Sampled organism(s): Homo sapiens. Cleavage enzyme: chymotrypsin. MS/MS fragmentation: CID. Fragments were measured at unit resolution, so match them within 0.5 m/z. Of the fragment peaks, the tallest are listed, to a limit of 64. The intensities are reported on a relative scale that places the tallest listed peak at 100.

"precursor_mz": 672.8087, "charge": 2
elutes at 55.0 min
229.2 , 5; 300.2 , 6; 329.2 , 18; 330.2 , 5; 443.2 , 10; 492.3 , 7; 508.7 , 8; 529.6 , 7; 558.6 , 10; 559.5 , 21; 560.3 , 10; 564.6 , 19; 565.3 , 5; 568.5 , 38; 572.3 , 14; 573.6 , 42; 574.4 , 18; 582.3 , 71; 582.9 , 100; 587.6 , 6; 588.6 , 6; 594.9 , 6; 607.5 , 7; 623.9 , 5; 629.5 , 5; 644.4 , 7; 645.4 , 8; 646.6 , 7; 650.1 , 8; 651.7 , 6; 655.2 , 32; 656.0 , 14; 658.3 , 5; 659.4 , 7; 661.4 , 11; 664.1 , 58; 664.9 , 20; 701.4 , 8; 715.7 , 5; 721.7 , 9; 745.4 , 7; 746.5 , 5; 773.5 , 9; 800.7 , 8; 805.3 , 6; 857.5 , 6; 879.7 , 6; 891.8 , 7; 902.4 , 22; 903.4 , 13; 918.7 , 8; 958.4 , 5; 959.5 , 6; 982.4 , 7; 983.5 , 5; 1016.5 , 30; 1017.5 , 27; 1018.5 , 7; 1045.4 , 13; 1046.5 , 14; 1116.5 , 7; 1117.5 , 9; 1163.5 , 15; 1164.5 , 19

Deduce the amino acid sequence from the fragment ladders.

A neutral mass of 1343.603 Da follows from the precursor at m/z 672.8087 with charge 2+.

Reading from the C-terminal end, the y series starts at water plus a proton (19.018):
y2 329.2: +310.2 = possibly F + Y, or M(+15.99) + Y (order not shown)
y3 443.2: +114.0 = N
y4 572.3: +129.1 = E
y5 701.4: +129.1 = E
y6 857.5: +156.1 = R
y7 958.4: +100.9 = T
y8 1045.4: +87.0 = S
y9 1116.5: +71.1 = A
Last y ion to whole peptide (MH+): 228.1 = possibly D + L/I, or E + V, or M + P, or N + N (order not shown)

b series read N-terminus first; origin at a proton (1.007):
b2 229.2: +228.2 = possibly D + L/I, or E + V, or M + P, or N + N (order not shown)
b3 300.2: +71.0 = A
b? 644.4: +344.2 = an unread stretch
b? 773.5: +129.1 = E
b? 902.4: +128.9 = E
b? 1016.5: +114.1 = N
b? 1163.5: +147.0 = F
Interval from the last b ion to the full peptide (MH+ less H2O): 163.1 = Y

Partial sequence: <gap 228.2>ASTREENFY.

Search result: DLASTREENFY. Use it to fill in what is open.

The gap of 228.2 is DL, calculated 228.111.
Peptide mass: 1343.599 Da (calculated).

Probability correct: 0.99
Peaks accounted for: {"229.2": "b2", "300.2": "b3", "329.2": "y2", "443.2": "y3", "572.3": "y4", "582.3": "b10²⁺", "644.4": "b6", "664.1": "precursor-H2O²⁺", "701.4": "y5", "745.4": "a7", "773.5": "b7", "857.5": "y6", "902.4": "b8", "903.4": "b8 13C", "958.4": "y7", "1016.5": "b9", "1045.4": "y8", "1116.5": "y9", "1163.5": "b10"}